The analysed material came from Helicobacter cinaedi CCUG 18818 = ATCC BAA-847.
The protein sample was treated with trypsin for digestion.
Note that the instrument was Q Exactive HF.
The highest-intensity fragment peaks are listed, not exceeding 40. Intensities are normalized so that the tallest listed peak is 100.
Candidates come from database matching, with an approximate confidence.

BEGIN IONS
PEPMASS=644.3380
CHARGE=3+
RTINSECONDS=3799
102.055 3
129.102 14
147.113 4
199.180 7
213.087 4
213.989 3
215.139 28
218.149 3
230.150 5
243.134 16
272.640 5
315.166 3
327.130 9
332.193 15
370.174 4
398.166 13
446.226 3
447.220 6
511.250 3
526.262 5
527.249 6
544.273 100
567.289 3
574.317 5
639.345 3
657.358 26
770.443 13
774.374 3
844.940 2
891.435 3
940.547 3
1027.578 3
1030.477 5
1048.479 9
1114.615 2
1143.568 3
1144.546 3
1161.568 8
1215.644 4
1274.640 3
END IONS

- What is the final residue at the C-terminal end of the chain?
  Lysine, written K.

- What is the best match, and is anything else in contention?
  LEEDTKTSSGIIIPDNAK
Chance of being right: 0.99
Runners-up: none close

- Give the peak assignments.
  102.055 (immonium E) | 129.102 (y1-H2O) | 147.113 (y1) | 213.087 (int(PD)) | 215.139 (a2) | 218.149 (y2) | 230.150 (int(TK)) | 243.134 (b2) | 272.640 (y5^2) | 315.166 (y3-NH3) | 327.130 (int(PDN)) | 332.193 (y3) | 398.166 (int(PDNA)) | 446.226 (int(DTKT)) | 447.220 (y4) | 526.262 (y5-H2O) | 527.249 (y5-NH3) | 544.273 (y5) | 639.345 (y6-H2O) | 657.358 (y6) | 770.443 (y7) | 844.940 (y16^2) | 940.547 (y9) | 1027.578 (y10) | 1030.477 (b10-H2O) | 1048.479 (b10) | 1114.615 (y11) | 1144.546 (b11-NH3) | 1161.568 (b11) | 1274.640 (b12)

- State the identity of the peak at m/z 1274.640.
  m/z 1274.640, ion b12, the first 12 residues (LEEDTKTSSGII), charge 1+.

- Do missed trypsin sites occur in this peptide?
  Cleavage was missed after K6, for a total of 1.

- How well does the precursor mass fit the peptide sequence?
  Error +1.4 ppm vs. calculated m/z 644.3371.

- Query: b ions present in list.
  b2, b10, b11 and b12.